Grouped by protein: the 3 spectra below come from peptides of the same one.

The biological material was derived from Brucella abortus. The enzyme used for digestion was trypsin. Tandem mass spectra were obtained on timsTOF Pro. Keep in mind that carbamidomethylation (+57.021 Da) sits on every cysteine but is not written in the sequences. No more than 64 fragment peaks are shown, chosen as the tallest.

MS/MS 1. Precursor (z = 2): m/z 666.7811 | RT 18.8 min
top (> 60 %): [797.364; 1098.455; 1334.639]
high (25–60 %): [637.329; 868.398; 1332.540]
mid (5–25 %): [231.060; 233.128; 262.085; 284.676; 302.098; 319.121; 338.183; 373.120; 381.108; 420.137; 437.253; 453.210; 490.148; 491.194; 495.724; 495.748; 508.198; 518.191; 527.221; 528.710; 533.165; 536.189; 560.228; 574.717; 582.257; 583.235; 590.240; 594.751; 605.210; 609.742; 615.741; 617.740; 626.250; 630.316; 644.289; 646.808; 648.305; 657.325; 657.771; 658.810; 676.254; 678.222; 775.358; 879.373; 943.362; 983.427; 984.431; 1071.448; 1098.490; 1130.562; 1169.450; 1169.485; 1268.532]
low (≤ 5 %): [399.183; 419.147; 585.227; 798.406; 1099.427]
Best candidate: YADDACAEYVR [confident]
Fragment annotation: 1098.46 y_9; 797.36 y_6; 868.40 y_7; 637.33 y_5; 437.25 y_3; 1169.49 y_10; 984.43 y_8 isotope; 518.19 b_5-H2O; 983.43 y_8; 536.19 b_5; 302.10 internal ADD; 657.77 precursor-H2O++; 678.22 b_6-H2O; 399.18 y_6++

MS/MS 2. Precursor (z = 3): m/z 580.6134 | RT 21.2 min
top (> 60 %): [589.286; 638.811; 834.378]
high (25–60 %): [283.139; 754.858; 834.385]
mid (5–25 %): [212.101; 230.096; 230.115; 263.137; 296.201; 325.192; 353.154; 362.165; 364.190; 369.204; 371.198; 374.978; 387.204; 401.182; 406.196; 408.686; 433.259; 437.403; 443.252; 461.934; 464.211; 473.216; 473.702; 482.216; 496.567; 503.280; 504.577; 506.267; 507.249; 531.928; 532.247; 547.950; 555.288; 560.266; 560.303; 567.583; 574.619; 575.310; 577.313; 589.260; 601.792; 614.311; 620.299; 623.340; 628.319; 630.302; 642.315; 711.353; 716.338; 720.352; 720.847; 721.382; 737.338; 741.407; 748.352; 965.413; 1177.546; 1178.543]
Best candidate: GATAYVTLEPCAHHGR [confident]
Fragment annotation: 834.38 y_7; 638.81 y_11++; 589.29 y_10++; 283.14 b_4-H2O; 754.86 b_14++; 230.12 b_3; 720.85 y_12++ isotope; 482.22 y_8++; 506.27 y_4; 369.20 y_3; 711.35 y_12-H2O++; 720.35 y_12++; 212.10 b_3-H2O; 464.21 b_5; 443.25 internal VTLE; 473.22 y_8-H2O++; 473.70 y_8-NH3++; 560.27 y_5-NH3; 574.62 precursor-H2O+++; 1178.54 y_10 isotope; 737.34 y_6; 364.19 internal YVT; 630.30 y_11-NH3++; 1177.55 y_10

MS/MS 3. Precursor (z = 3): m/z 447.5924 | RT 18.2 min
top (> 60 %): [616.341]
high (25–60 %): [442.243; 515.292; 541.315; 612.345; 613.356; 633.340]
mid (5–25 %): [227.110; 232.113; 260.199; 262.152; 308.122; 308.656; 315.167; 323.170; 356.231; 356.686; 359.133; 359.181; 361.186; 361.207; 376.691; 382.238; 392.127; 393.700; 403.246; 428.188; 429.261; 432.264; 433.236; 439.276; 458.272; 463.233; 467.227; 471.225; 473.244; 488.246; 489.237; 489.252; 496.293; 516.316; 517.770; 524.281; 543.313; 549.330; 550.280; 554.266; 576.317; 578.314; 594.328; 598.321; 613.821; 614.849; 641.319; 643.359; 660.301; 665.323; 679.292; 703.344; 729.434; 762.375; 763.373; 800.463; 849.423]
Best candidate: KGAGQVAITGPVSR [confident]
Fragment annotation: 616.34 y_6; 541.32 b_6; 442.24 b_5; 612.35 b_7; 515.29 y_5; 458.27 y_4; 729.43 y_7; 594.33 b_7-H2O; 524.28 b_6-NH3; 262.15 y_2; 598.32 y_6-H2O; 800.46 y_8

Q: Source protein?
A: Riboflavin biosynthesis protein RibD (ribD, Q57DY3).

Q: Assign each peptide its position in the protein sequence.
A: GATAYVTLEPCAHHGR (77-92), KGAGQVAITGPVSR (176-189), YADDACAEYVR (361-371).

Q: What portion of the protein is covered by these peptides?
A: They cover 11% of the protein, 41 of its 373 residues.